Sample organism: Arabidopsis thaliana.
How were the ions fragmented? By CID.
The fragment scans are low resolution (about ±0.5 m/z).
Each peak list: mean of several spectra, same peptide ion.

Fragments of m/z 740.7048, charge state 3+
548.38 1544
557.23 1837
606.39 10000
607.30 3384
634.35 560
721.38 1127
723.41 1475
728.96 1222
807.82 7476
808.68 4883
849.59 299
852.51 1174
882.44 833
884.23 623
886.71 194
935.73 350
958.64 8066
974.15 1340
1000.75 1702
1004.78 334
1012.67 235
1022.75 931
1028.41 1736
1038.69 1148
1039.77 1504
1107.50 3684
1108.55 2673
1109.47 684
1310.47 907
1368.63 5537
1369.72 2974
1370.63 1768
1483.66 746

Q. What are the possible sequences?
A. {"[iTRAQ8plex]-K[iTRAQ8plex]DTC[Carbamidomethyl]PEC[Carbamidomethyl]DGAGFVR": "confident, 99%"}

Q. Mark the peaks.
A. b4-H2O^2+ = 548.38, b4^2+ = 557.23, y6 = 606.39, y6 iso1 = 607.30, y11^2+ = 634.35, y7 = 721.38, b8^2+ = 807.82, b2 = 852.51, b3-H2O = 935.73, b12^2+ = 974.15, y10 = 1107.50, y10 iso1 = 1108.55, y12 = 1368.63, y12 iso1 = 1369.72, y13 = 1483.66

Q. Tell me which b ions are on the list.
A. b2, b4, b8 and b12.

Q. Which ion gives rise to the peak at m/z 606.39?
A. The peak at m/z 606.39 is assigned to y6, which represents the last 6 residues (GAGFVR), charge 1+.